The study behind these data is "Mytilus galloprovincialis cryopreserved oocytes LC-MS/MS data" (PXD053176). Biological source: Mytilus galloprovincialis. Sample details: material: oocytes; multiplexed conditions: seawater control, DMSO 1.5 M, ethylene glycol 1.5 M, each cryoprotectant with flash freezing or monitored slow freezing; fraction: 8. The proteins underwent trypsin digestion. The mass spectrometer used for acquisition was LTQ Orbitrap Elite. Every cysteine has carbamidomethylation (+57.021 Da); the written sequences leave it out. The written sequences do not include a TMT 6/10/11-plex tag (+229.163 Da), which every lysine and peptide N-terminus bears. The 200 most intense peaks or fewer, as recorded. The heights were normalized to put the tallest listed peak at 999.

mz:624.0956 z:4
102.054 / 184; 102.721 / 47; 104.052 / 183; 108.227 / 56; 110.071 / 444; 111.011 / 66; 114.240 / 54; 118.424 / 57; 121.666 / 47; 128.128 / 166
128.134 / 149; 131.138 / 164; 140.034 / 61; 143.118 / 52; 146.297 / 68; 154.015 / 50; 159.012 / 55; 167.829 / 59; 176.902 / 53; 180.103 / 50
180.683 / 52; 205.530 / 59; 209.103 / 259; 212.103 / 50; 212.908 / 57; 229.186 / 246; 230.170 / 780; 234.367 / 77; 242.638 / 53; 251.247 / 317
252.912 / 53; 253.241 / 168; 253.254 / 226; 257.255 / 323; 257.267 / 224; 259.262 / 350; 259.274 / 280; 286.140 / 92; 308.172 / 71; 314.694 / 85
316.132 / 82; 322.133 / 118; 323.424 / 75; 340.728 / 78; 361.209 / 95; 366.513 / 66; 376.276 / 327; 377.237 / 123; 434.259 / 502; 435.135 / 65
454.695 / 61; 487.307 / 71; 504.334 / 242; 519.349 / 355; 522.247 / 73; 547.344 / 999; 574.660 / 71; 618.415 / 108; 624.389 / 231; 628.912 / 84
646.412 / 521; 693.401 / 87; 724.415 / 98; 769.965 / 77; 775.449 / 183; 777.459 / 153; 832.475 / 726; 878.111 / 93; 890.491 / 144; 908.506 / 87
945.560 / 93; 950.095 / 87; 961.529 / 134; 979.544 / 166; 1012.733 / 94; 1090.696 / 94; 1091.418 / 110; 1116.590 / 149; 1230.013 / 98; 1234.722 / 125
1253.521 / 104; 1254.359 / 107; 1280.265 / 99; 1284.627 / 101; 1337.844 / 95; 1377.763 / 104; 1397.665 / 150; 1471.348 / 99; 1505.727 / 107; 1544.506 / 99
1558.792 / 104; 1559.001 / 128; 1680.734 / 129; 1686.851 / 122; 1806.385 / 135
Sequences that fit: {"FGIVEGLMTTVHAMTATQK": 0.99}
Modified residues: only the fixed ones | Bonds covered: 13 of 18 | Observed mass: 2492.353 Da
Explained peaks:
| m/z | ion |
|---|---|
| 102.054 | imm. E |
| 104.052 | imm. M |
| 110.071 | imm. H |
| 128.128 | reporter |
| 128.134 | reporter |
| 131.138 | reporter |
| 209.103 | int(HA) |
| 230.170 | tag ion |
| 286.140 | int(VEG) |
| 308.172 | int(VHA) |
| 376.276 | y(1) |
| 377.237 | b(1) |
| 434.259 | b(2) |
| 487.307 | y(2)-NH3 |
| 504.334 | y(2) |
| 519.349 | a(3) |
| 547.344 | b(3) |
| 618.415 | a(4) |
| 646.412 | b(4) |
| 775.449 | b(5) |
| 777.459 | y(5) |
| 832.475 | b(6) |
| 890.491 | y(6)-H2O |
| 908.506 | y(6) |
| 945.560 | b(7) |
| 961.529 | y(7)-H2O |
| 979.544 | y(7) |
| 1377.763 | b(11) |